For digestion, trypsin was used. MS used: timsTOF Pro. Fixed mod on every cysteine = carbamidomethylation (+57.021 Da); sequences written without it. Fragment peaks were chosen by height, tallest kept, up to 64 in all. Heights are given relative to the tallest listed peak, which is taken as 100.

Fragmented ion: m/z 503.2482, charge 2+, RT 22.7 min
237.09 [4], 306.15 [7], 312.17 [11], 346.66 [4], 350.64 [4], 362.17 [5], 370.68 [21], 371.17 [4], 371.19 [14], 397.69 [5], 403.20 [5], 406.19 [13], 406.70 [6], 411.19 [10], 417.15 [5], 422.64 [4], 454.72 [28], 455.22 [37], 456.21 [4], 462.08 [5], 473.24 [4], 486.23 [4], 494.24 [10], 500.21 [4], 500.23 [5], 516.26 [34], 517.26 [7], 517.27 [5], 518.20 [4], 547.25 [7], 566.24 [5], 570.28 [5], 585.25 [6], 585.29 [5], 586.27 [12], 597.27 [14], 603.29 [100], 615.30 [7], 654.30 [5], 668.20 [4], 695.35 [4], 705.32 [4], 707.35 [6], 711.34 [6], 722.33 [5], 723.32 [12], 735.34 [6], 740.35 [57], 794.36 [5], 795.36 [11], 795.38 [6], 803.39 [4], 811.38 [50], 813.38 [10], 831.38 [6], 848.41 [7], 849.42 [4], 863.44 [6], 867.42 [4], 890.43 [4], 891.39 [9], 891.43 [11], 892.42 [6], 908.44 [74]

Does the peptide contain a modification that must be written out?
No modification to report.

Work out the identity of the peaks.
312.17 [y2], 516.26 [y4], 603.29 [y5], 740.35 [y6], 370.68 [y6++], 811.38 [y7], 406.19 [y7++], 908.44 [y8], 454.72 [y8++], 403.20 [b4], 831.38 [b8], 585.29 [y5-H2O], 586.27 [y5-NH3], 723.32 [y6-NH3], 794.36 [y7-NH3], 890.43 [y8-H2O], 803.39 [a8], 494.24 [p-H2O++], 306.15 [int. PAH], 597.27 [int. PAHSGF]

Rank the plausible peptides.
PPAHSGFHR (very high)

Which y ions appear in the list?
y2, y4, y5, y6, y7 and y8.